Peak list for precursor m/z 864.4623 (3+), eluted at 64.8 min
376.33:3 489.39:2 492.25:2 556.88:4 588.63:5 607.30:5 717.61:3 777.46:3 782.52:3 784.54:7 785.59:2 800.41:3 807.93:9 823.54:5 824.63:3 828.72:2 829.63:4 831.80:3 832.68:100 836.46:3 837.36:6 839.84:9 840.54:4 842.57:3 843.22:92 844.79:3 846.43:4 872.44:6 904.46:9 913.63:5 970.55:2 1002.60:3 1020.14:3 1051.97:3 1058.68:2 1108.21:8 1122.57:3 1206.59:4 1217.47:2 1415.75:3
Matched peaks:
y1 +K[TMT6plex]: 376.33
y2 +I: 489.39
y5 +PVV: 784.54
y6 +E: 913.63
y10: 1415.75
y15 2+: 1108.21
b9 2+: 782.52
b10 2+ +D: 839.84
b11 2+ +E: 904.46
b13 2+ +PV: 1002.60
b14 2+ +V: 1051.97
y5 13C: 785.59
First choice: [TMT6plex]-M[Oxidation]PTK[TMT6plex]EDEEEDEPVVIK[TMT6plex]
Assignment confidence: 99%
Molecular formula: C104[13C]12H190N21[15N]3O39S
Monoisotopic mass: 2590.3656 Da
Error: -0.2 ppm
From protein: Targeting protein for Xklp2 (TPX2, Q9ULW0)
Protein's organism: Homo sapiens
Measured neutral mass: 2590.365 Da
Order not fixed by the main ion series: P2-D6, P12-V13

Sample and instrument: The material is from Homo sapiens. Experimental condition: fraction: 18. Digestion protease: trypsin. Spectra from Orbitrap Fusion Lumos, fragmentation method CID. Fragments were measured at unit resolution, so match them within 0.5 m/z.